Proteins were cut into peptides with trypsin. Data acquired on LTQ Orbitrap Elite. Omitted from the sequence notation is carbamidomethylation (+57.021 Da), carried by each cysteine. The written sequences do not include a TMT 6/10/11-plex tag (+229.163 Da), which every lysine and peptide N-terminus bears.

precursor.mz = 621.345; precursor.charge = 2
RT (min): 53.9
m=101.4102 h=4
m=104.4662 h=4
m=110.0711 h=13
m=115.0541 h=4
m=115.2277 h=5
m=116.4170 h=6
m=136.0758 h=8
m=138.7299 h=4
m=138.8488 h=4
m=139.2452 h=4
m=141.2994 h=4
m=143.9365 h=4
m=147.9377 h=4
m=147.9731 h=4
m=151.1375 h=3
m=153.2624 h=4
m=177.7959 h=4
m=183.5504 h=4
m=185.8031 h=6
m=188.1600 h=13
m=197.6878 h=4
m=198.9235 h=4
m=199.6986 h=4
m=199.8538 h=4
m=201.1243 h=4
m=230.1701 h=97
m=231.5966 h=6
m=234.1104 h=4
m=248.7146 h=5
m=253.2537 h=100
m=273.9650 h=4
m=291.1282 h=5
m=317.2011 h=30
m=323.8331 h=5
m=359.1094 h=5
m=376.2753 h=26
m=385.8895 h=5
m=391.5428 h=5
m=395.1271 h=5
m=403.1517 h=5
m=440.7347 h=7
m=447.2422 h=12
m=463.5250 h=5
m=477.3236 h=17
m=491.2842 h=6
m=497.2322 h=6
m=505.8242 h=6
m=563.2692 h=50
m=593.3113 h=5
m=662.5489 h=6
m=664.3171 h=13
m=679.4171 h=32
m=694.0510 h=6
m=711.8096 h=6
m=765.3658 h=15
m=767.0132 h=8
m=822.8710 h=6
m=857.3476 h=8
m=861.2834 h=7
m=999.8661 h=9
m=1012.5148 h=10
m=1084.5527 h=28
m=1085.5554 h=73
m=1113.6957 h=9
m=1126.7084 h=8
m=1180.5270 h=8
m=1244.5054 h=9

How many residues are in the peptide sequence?
It contains 7 residues.

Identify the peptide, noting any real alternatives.
SMDTTTK
ID confidence: 95%

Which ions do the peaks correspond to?
376.2753 [y1] | 477.3236 [y2] | 679.4171 [y4] | 317.2011 [b1] | 563.2692 [b3] | 664.3171 [b4] | 765.3658 [b5] | 230.1701 [tag ion]

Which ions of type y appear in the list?
y1, y2 and y4.

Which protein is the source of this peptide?
Apple domain-containing protein (MGAL_10B049696, A0A8B6CCQ6), residues 1248 to 1254.